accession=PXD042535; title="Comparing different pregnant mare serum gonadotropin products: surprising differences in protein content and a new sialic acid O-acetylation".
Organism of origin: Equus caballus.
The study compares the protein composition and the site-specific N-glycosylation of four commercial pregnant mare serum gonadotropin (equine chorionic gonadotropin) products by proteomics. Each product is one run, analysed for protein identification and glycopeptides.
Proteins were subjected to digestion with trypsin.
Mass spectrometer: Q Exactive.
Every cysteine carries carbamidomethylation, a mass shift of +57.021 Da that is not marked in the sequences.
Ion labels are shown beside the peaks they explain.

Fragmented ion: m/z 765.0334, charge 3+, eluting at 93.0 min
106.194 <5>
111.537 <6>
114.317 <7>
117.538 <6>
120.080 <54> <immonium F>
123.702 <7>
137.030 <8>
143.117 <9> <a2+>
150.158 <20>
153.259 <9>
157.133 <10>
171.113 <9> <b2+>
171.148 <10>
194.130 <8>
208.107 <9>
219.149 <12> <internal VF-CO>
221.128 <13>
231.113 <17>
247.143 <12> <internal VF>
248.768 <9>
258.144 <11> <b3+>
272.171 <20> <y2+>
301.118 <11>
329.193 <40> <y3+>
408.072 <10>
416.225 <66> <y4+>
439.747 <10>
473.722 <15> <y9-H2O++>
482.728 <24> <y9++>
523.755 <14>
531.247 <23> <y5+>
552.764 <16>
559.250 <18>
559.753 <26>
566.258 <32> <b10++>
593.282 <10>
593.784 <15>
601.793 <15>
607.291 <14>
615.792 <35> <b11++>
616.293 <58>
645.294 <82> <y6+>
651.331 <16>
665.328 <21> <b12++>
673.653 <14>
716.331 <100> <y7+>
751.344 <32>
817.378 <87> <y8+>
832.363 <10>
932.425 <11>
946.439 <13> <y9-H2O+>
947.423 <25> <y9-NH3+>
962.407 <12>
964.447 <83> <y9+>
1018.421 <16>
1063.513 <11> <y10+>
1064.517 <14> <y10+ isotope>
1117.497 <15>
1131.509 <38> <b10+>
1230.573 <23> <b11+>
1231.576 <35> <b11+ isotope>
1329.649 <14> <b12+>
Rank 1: GISPFHEYAEVVFTANDSGPR, 0.99
Calculated monoisotopic mass: 2292.0811 Da
Explained intensity: 65%
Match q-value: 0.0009
Protein: Transthyretin (TTR, F6UL68)
Protein's organism: Equus caballus
Cleavage: one end was not made by the enzyme